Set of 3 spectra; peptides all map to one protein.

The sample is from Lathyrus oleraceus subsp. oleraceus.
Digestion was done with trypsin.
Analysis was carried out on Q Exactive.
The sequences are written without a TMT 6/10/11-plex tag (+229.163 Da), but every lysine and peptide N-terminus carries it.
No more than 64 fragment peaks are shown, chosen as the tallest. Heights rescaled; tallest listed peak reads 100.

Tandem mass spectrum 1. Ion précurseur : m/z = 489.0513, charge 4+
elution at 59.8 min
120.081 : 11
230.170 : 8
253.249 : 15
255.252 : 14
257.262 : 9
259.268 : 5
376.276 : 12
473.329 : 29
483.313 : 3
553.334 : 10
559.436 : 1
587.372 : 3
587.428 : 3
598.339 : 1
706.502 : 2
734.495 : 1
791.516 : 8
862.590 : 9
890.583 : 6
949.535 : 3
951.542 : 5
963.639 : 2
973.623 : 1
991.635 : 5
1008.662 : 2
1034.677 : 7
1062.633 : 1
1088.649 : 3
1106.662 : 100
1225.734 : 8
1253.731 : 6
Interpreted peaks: 376.276 y1; 473.329 y2; 587.372 y3; 587.428 b1; 734.495 b2; 791.516 b3; 890.583 b4; 991.635 b5; 1106.662 b6; 1253.731 b7; 973.623 b5-H2O; 1088.649 b6-H2O; 559.436 a1; 706.502 a2; 862.590 a4; 963.639 a5; 1225.734 a7; 120.081 imm(F); 230.170 intact tag
Assignment: KFGVTDFINPK
Probability correct: 99%

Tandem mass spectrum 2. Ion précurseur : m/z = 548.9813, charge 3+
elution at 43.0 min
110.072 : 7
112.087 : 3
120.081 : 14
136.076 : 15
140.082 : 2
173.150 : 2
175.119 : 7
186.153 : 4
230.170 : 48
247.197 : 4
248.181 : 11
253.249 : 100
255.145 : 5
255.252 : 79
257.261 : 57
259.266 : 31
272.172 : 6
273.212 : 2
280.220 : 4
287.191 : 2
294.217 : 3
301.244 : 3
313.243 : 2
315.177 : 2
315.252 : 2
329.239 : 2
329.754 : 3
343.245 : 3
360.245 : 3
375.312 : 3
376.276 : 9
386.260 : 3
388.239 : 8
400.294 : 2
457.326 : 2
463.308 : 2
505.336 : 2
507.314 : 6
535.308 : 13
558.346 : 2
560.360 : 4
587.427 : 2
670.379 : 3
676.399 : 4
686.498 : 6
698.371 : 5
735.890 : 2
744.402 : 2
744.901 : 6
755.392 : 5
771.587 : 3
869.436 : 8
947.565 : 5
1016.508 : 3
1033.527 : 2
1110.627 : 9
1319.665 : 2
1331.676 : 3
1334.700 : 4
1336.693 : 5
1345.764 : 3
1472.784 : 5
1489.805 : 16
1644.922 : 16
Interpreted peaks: 175.119 y1; 272.172 y2; 947.565 y6; 1110.627 y7; 287.191 b1; 388.239 b2; 535.308 b3; 698.371 b4; 755.392 b5; 869.436 b6; 1016.508 b7; 255.145 y2-NH3; 360.245 a2; 507.314 a3; 670.379 a4; 1644.922 precursor; 112.087 imm(R-NH3); 120.081 imm(F); 136.076 imm(Y); 230.170 intact tag
Assignment: GTFYGNFKPR
Probability correct: 99%

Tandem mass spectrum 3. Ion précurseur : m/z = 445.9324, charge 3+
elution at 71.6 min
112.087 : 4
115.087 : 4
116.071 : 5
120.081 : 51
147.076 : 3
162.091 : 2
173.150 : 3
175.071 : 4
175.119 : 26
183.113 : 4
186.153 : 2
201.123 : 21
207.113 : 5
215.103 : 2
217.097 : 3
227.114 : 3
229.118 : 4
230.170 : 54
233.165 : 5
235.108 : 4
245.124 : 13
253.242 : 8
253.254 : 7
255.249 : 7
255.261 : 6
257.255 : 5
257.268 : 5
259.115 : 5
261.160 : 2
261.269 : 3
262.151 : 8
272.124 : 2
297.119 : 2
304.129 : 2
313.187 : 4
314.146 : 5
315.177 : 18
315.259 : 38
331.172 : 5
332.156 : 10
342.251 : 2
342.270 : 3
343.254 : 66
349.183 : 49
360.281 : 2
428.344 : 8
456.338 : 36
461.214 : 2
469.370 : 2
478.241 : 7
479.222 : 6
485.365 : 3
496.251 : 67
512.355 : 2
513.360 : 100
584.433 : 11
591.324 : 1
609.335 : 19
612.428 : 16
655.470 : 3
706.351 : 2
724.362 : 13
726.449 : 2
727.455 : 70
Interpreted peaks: 175.119 y1; 262.151 y2; 349.183 y3; 496.251 y4; 609.335 y5; 724.362 y6; 343.254 b1; 456.338 b2; 513.360 b3; 612.428 b4; 727.455 b5; 245.124 y2-NH3; 331.172 y3-H2O; 332.156 y3-NH3; 478.241 y4-H2O; 479.222 y4-NH3; 591.324 y5-H2O; 706.351 y6-H2O; 315.259 a1; 428.344 a2; 485.365 a3; 584.433 a4; 147.076 int. SS-CO; 175.071 int. SS; 201.123 int. DL-CO; 207.113 int. FS-CO; 215.103 int. VD; 217.097 int. FS-H2O; 229.118 int. DL; 233.165 int. LF-CO; 235.108 int. FS; 261.160 int. LF; 272.124 int. GVD; 112.087 imm(R-NH3); 120.081 imm(F); 230.170 intact tag
Assignment: IIGVDLFSSR
Probability correct: 99%

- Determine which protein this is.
  Alcohol dehydrogenase 1 (KIW84_052486, A0A9D5AHH6, Pisum sativum).

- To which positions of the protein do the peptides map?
  IIGVDLFSSR (224-233), KFGVTDFINPK (239-249), GTFYGNFKPR (321-330).

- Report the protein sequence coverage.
  8% coverage, from 31 of 381 residues.